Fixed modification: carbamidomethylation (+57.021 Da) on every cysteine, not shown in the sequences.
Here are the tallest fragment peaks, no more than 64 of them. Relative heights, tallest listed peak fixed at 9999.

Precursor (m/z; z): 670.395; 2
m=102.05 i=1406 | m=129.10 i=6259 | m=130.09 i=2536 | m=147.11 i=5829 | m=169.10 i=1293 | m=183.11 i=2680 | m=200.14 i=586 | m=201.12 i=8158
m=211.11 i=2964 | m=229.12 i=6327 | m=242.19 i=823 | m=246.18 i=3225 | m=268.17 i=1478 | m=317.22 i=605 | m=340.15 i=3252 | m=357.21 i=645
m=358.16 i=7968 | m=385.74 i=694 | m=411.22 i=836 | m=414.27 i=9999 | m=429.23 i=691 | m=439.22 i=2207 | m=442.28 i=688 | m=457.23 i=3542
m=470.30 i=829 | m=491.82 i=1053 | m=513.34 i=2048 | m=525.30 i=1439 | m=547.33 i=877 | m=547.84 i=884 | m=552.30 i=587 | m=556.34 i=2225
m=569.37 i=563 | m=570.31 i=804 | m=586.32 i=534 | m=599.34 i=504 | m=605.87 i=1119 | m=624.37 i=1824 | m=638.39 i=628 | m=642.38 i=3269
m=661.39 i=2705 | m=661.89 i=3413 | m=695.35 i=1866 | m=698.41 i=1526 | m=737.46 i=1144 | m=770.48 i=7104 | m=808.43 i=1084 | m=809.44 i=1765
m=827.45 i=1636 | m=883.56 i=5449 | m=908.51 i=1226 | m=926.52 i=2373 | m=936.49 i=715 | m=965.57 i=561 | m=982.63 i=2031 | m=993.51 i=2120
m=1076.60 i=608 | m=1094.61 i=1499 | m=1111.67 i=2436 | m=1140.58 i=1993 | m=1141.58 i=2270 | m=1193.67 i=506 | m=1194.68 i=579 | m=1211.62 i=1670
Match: EVEVIKEVPAVK (prob. 0.99)
Modified residues: none; Theoretical neutral mass: 1338.7759 Da; Intensity explained: 85%; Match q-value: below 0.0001; Order not shown by the fragments: none
Ions assigned: 102.05 (a1) | 129.10 (y1-H2O) | 130.09 (y1-NH3) | 147.11 (y1) | 169.10 (int PA) | 201.12 (a2) | 211.11 (b2-H2O) | 229.12 (b2) | 242.19 (int IK) | 246.18 (y2) | 268.17 (int VPA) | 317.22 (y3) | 340.15 (b3-H2O) | 357.21 (int KEV) | 358.16 (b3) | 385.74 (y7^2) | 414.27 (y4) | 429.23 (a4) | 439.22 (b4-H2O) | 442.28 (y8^2) | 457.23 (b4) | 470.30 (int EVIK) | 491.82 (y9^2) | 513.34 (y5) | 547.33 (y10-H2O^2) | 547.84 (y10-H2O^2+i) | 552.30 (b5-H2O) | 556.34 (y10^2) | 570.31 (b5) | 605.87 (y11^2) | 624.37 (y6-H2O) | 642.38 (y6) | 661.39 (p-H2O^2) | 661.89 (p-H2O^2+i) | 698.41 (b6) | 770.48 (y7) | 809.44 (b7-H2O) | 827.45 (b7) | 883.56 (y8) | 908.51 (b8-H2O) | 926.52 (b8) | 982.63 (y9) | 1076.60 (b10-H2O) | 1094.61 (b10) | 1111.67 (y10) | 1193.67 (b11) | 1194.68 (b11+i)

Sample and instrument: The sample was sourced from Prevotella intermedia ATCC 25611 = DSM 20706. Recorded for this sample: strain: ATCC 25611; medium: brain-heart infusion and tryptic soy broth with hemin, vitamin K and cysteine; time: 24 h growth. The protease here was trypsin. Instrument | Orbitrap Fusion Lumos.